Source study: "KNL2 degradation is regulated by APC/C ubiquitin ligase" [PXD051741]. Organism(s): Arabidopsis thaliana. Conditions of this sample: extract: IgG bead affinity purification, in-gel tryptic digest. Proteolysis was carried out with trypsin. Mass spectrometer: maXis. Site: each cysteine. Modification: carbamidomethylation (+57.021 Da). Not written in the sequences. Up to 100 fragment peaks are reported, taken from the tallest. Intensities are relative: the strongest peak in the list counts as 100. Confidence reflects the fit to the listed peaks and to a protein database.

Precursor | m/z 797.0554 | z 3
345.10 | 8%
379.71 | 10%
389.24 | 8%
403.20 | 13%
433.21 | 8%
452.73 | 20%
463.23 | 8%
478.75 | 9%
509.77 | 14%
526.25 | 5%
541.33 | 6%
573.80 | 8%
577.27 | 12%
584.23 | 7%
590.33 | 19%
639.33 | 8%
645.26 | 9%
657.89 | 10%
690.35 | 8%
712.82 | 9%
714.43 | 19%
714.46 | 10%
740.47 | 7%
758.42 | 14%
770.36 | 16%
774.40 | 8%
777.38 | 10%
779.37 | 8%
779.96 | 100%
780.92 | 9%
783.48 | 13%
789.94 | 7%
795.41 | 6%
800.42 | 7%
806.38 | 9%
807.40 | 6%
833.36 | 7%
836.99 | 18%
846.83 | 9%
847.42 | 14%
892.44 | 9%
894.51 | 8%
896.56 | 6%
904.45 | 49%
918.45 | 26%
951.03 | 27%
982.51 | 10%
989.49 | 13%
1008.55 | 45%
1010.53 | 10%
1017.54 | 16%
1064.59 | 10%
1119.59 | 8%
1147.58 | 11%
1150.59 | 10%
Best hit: IANENVEGLMTDIAAAEEEITR
P(correct): 60%
Runners-up: something unlisted (40%)
Neutral mass: 2388.144 Da
Fragment annotation: 847.42 is y7 | 918.45 is y8 | 989.49 is y9 | 770.36 is b7